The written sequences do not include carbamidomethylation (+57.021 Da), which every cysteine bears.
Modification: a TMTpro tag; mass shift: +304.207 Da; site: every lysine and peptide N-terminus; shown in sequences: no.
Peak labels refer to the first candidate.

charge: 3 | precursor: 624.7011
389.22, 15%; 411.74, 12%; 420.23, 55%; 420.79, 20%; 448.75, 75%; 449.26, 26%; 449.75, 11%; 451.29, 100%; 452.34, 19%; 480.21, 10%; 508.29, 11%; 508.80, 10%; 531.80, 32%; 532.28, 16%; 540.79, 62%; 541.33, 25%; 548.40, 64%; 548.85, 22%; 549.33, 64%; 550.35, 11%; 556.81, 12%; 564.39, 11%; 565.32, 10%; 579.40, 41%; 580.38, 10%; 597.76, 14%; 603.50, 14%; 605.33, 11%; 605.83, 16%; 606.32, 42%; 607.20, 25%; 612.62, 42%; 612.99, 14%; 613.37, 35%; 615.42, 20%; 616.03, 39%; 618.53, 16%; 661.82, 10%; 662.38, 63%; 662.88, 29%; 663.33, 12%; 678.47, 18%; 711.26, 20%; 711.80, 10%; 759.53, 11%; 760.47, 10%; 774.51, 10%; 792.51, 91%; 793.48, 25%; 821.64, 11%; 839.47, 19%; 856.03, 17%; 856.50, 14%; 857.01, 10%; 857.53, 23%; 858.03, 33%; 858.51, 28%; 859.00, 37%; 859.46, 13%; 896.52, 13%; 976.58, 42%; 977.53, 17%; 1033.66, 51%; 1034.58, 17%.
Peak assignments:
451.29: y1 +K
579.40: y2 +Q
839.47: y4 +PY
420.23: y4++
896.52: y5 +G
448.75: y5++
540.79: y7++ +PS
597.76: y8++ +N
678.47: b3 +LLF
792.51: b4 +N
976.58: b6 +PS
1033.66: b7 +G
774.51: b4-H2O
452.34: y1 M+1
580.38: y2 M+1
793.48: b4 M+1
977.53: b6 M+1
1034.58: b7 M+1
Hits:
1) LLFNPSGPYQK (confidence 0.99)
PTMs: only the fixed ones
Monoisotopic mass: 1871.0802 Da
Bonds covered: 6 of 10
Taxon: Homo sapiens

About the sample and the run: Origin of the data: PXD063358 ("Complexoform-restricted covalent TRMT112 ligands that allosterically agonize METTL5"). Species sampled: Homo sapiens. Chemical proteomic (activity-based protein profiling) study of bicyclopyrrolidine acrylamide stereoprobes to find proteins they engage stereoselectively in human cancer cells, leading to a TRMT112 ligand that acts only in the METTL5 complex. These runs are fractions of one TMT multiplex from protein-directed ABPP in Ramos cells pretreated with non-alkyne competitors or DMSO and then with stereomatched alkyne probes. Experimental condition: strain: Ramos; material: cells; extract: streptavidin enrichment of probe-labelled proteins (protein-directed ABPP); method: TMT multiplex, MS3, Orbitrap; multiplexed conditions: DMSO or competitors FWG-1A, FWG-1B, FWG-2A, FWG-2B (50 µM, 3 h) followed by alkyne probes FWG-3A, FWG-3B, FWG-4A, FWG-4B (10 µM, 1 h); fraction: 01. Proteolysis was carried out with trypsin. The peptide ions were fragmented by CID. Low-resolution MS/MS; allow 0.5 m/z on fragment masses.